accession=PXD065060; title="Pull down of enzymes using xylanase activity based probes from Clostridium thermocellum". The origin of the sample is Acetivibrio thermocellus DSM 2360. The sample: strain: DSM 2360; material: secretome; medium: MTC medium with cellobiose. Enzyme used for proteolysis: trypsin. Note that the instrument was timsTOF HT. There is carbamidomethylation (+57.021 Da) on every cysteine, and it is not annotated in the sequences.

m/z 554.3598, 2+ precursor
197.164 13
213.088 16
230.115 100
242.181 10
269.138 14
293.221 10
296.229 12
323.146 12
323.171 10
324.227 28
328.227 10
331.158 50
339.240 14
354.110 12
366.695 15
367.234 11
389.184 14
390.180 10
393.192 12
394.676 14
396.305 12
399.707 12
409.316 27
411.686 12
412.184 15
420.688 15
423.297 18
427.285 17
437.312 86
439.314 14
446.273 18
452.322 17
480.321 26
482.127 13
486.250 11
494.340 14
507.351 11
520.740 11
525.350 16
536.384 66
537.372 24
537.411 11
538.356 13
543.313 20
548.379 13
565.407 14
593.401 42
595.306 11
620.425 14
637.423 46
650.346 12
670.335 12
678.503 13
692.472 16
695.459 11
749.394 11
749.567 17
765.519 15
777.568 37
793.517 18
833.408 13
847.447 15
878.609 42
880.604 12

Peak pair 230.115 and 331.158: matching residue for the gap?
The distance between the peaks is 101.043, which fits the residue mass of threonine (T), 101.048.

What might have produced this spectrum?
IKPLIIVTPN
How sure: very strong, 99%

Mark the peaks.
213.088 y2-NH3, 230.115 y2, 324.227 int. PLI, 331.158 y3, 339.240 b3, 437.312 int. PLII, 452.322 b4, 536.384 int. PLIIV, 537.411 a5, 543.313 y5, 548.379 b5-NH3, 565.407 b5, 678.503 b6, 749.567 a7, 777.568 b7, 878.609 b8

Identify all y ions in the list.
y2, y3 and y5.

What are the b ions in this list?
b3, b4, b5, b6, b7 and b8.

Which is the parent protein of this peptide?
Endo-1,4-beta-xylanase Z (xynZ, P10478), residues 117 to 126 (other genes whose proteins hold it: 1).

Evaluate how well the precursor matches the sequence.
The calculated value is m/z 554.3604, and the resulting error is -1.2 ppm.